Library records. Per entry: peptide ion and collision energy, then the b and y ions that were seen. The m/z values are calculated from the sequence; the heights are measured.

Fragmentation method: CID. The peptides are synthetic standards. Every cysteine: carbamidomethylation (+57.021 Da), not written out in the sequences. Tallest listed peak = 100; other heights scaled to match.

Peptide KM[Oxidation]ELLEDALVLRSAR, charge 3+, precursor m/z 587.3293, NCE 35
259.636;2 b4 2+
443.285;46 y8 2+
500.799;11 y9 2+
621.862;25 y11 2+
678.404;23 y12 2+
742.925;64 y13 2+
793.435;5 b14 2+
816.443;100 y14 2+
875.418;8 b7
885.563;3 y8

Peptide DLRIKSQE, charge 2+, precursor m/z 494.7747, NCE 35
276.119;1 y2
357.219;2 b6 2+
363.151;4 y3
380.719;2 y6 2+
385.219;7 b3
421.248;4 b7 2+
437.261;100 y7 2+
498.303;3 b4
604.330;3 y5
626.398;16 b5
713.430;2 b6
760.431;1 y6

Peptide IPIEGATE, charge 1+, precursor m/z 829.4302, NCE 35
249.108;6 y2
320.145;2 y3
324.228;7 b3
453.271;53 b4
506.209;36 y5
510.292;23 b5
581.329;100 b6
619.293;9 y6
682.377;47 b7
716.346;76 y7

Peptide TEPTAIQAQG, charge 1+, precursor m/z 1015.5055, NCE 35
328.150;2 b3
403.194;10 y4
500.235;4 b5
516.278;8 y5
587.315;2 y6
613.319;19 b6
741.378;24 b7
785.415;100 y8
812.415;51 b8
940.473;64 b9

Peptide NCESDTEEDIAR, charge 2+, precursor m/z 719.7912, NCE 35
246.156;20 y2
275.081;44 b2
359.240;15 y3
404.123;29 b3
474.267;25 y4
491.155;16 b4
518.233;1 y9 2+
603.310;36 y5
606.182;20 b5
662.770;34 y11 2+
707.230;11 b6
732.352;33 y6
833.400;40 y7
836.273;10 b7
948.427;47 y8
965.315;8 b8
1035.459;100 y9
1080.342;9 b9
1164.501;85 y10
1193.426;13 b10
1264.463;7 b11

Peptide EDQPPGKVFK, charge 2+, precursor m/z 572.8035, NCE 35
294.181;6 y2
338.213;6 y6 2+
373.135;11 b3
386.739;13 y7 2+
393.250;4 y3
450.769;25 y8 2+
508.282;9 y9 2+
521.345;2 y4
567.241;2 b5
675.419;15 y6
772.472;100 y7
851.426;4 b8
998.494;8 b9

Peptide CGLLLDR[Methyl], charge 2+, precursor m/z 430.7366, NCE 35
189.135;17 y1
218.059;18 b2
265.668;1 y4 2+
304.162;23 y2
322.211;1 y5 2+
331.143;100 b3
350.721;2 y6 2+
417.246;77 y3
444.228;17 b4
530.330;99 y4
557.312;10 b5
643.414;27 y5
672.339;5 b6
700.435;6 y6

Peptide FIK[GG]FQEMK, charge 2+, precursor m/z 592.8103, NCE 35
261.160;15 b2
278.153;17 y2
407.196;10 y3
454.237;2 b6 2+
462.734;52 y6 2+
503.298;52 b3
519.758;23 b7 2+
535.254;21 y4
650.366;9 b4
682.323;89 y5
778.425;14 b5
907.467;21 b6
924.461;100 y6
1037.545;3 y7
1038.508;13 b7

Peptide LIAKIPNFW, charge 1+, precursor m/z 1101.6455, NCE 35
352.166;3 y2
426.307;21 b4
539.392;100 b5
563.261;34 y4
636.444;3 b6
676.345;18 y5
750.487;3 b7
804.440;14 y6
875.477;13 y7
897.556;47 b8
988.561;1 y8

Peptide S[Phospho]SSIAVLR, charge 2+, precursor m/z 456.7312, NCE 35
175.119;30 y1
255.038;18 b2
286.200;5 y5 2+
288.203;100 y2
329.716;18 y6 2+
342.070;5 b3
387.271;59 y3
526.191;8 b5
571.393;25 y5
625.259;8 b6
658.425;27 y6
738.343;3 b7

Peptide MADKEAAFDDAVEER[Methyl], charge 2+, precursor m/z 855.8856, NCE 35
318.112;14 b3
446.207;10 b4
447.220;8 y3
497.727;1 y8 2+
546.288;5 y4
547.727;3 b10 2+
568.765;1 y10 2+
575.249;29 b5
617.325;33 y5
646.286;26 b6
697.333;36 y12 2+
717.324;35 b7
732.352;38 y6
754.847;21 y13 2+
790.365;6 y14 2+
847.379;42 y7
864.392;9 b8
979.419;20 b9
994.448;88 y8
1065.485;77 y9
1094.446;20 b10
1136.522;100 y10
1165.483;4 b11
1264.551;7 b12
1265.564;55 y11
1393.594;13 b13
1508.686;1 y13
1522.637;5 b14

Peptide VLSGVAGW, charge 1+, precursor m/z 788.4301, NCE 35
262.119;3 y2
333.156;12 y3
357.213;11 b4
432.224;6 y4
456.282;66 b5
489.246;14 y5
527.319;100 b6
576.278;63 y6
584.340;84 b7
689.362;4 y7

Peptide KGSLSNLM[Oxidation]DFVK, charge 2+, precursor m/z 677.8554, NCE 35
246.181;16 y2
273.156;2 b3
386.240;12 b4
393.250;84 y3
424.221;6 b8 2+
441.723;2 y7 2+
473.272;18 b5
481.734;14 b9 2+
508.277;20 y4
541.781;2 y9 2+
555.268;27 b10 2+
585.297;6 y10 2+
587.315;10 b6
604.803;20 b11 2+
655.312;51 y5
700.399;14 b7
768.396;14 y6
847.434;10 b8
882.439;20 y7
962.461;100 b9
969.471;45 y8
1082.555;12 y9
1109.530;45 b10
1169.587;16 y10
1208.598;78 b11
1226.609;71 y11